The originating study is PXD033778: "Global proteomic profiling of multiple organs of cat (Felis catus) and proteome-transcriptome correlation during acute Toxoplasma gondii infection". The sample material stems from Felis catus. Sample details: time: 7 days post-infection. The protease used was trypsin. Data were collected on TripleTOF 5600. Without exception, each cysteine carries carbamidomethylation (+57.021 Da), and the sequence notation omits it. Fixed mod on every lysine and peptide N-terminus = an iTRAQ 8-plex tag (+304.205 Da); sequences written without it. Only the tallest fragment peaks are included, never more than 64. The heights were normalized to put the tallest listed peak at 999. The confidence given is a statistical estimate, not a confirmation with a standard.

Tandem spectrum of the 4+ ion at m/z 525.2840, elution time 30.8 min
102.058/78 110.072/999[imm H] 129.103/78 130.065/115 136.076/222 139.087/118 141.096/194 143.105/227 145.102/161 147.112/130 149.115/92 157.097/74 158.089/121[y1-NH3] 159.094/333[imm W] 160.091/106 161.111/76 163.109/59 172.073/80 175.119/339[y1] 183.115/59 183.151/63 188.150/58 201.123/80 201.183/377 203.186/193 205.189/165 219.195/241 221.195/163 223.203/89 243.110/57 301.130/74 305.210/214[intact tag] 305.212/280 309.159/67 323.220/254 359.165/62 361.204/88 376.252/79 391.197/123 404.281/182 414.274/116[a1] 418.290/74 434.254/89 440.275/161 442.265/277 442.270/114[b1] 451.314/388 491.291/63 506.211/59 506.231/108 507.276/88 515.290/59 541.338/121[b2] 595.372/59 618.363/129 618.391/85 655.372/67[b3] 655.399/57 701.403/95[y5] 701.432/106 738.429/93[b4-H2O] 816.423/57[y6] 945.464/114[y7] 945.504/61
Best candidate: HVNTFIHEDIWNIR (confident)
Elemental formula: C89[13C]7H144N27[15N]O25; Monoisotopic mass: 2097.1063 Da; Error: +0.3 ppm; Intensity explained: 30%; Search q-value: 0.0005; From protein: Ribonuclease 4 (RNASE4, A0ABI7XWQ2); Residues: 67-80; Protein's organism: Felis catus; Order not shown by the fragments: T4-H7, I10-I13